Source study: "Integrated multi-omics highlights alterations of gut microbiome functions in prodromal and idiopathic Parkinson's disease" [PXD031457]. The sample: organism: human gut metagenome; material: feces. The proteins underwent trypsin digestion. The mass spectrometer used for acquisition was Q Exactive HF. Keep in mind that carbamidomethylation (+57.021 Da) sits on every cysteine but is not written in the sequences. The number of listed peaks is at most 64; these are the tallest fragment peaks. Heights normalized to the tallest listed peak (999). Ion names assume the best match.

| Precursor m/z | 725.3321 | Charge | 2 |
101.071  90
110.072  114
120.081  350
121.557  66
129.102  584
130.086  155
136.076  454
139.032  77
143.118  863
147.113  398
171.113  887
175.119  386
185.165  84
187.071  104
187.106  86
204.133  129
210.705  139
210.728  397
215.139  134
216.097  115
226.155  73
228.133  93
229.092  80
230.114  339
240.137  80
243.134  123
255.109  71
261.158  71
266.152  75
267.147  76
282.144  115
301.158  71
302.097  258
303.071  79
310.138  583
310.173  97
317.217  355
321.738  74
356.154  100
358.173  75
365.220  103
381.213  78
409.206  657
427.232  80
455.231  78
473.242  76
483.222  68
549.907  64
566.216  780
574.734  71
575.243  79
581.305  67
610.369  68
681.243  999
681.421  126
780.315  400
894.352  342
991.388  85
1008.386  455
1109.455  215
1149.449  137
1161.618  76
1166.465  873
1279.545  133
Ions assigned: a2 143.118; b2 171.113; y1 175.119; int(TN) 216.097; int(NN) 229.092; y4 566.216; y10-H2O²⁺ 574.734; y5 681.243; y6 780.315; y7 894.352; y8 1008.386; y9 1109.455; y10-NH3 1149.449; y10 1166.465; y11 1279.545
Call: AVIGTNNVDCCAR - 0.99
Formula: C56H96N20O21S2
Theoretical neutral mass: 1448.6500 Da
Bonds covered: 9 of 12
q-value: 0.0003
Measured neutral mass: 1448.650 Da
Stretches of unproven order: A1-V2, C10-A12